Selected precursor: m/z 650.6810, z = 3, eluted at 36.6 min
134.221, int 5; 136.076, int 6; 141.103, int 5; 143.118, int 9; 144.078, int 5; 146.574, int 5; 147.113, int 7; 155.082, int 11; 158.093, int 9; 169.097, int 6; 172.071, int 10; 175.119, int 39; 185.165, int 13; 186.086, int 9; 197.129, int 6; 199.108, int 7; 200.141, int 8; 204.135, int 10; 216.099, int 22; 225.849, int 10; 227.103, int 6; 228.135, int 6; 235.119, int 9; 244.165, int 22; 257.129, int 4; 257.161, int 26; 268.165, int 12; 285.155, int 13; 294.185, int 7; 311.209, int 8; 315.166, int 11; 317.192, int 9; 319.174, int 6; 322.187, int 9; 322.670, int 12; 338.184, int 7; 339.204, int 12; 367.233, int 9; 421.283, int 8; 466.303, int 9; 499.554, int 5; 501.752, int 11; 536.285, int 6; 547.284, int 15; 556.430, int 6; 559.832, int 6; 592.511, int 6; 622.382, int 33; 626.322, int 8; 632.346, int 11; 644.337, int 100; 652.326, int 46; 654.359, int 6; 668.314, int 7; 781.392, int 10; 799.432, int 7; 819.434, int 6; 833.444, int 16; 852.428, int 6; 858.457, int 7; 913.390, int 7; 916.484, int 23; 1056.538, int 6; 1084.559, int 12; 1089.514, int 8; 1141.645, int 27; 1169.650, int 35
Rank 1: (cam)-NLNVRPVFTAHPTEAAR
Confidence: good
Elemental formula: C85H136N28O25
Calculated mass: 1949.0231 Da
Precursor mass error: -1.0 ppm
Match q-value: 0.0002
Protein's organism: Streptomyces peucetius
Order taken from the database: N3-R5, P6-T9, T13-E14
Assignments: 644.337 y6, 175.119 y1, 1169.650 b10, 1141.645 a10, 257.161 a2, 833.444 y15++, 547.284 y5, 285.155 b2, 322.670 y6++, 781.392 y7, 172.071 b1, 158.093 y1-NH3, 317.192 y3, 626.322 y6-H2O, 654.359 b5, 852.428 y8, 319.174 b5-NH3++, 144.078 a1

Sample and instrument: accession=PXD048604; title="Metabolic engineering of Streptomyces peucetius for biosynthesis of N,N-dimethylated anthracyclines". The biological material was derived from Streptomyces peucetius subsp. caesius. Proteins were cut into peptides with trypsin. Instrument: Q Exactive HF, HCD.